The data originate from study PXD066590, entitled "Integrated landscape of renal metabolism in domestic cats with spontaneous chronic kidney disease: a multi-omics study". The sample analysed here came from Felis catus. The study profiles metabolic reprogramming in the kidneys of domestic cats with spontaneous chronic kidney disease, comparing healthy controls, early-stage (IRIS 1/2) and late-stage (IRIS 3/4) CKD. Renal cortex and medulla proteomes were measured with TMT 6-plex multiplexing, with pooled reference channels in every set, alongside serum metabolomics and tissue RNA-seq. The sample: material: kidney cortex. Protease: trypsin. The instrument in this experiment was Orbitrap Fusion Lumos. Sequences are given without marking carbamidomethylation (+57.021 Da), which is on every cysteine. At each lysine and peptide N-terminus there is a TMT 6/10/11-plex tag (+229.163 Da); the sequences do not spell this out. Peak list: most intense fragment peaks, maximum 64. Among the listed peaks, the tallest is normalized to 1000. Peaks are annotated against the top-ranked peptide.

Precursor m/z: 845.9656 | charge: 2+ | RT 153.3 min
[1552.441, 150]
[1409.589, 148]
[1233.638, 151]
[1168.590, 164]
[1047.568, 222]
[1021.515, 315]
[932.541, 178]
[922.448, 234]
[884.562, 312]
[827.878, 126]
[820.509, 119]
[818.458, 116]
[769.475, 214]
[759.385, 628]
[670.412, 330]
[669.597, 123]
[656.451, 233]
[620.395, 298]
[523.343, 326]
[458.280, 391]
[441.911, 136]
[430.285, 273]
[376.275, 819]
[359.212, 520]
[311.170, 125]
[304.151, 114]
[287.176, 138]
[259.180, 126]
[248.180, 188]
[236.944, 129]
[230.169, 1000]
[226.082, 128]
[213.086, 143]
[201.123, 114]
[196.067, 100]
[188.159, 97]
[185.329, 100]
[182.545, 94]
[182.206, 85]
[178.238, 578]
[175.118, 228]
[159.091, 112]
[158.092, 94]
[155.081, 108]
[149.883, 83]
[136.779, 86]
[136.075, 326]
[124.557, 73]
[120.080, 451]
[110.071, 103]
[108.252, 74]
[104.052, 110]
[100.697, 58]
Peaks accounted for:
376.275,y1
523.343,y2
670.412,y3
769.475,y4
932.541,y5
1047.568,y6
1233.638,y7
359.212,b1
458.280,b2
759.385,b4
922.448,b5
1021.515,b6
1168.590,b7
430.285,a2
120.080,immonium F
136.075,immonium Y
159.091,immonium W
230.169,tag ion
Candidates:
#1 EVWDYVFFK | very high
Modified residues: only the fixed ones
Molecular formula: C79[13C]8H121N13[15N]2O19
Monoisotopic mass: 1689.9172 Da
Error: -0.3 ppm
Bond coverage: 8 of 8
Source protein: leucine--tRNA ligase (LARS1, A0ABI7Y1U2)
Position in protein: 633-641
Organism: Felis catus
Neutral mass: 1689.917 Da
Stretches of unproven order: none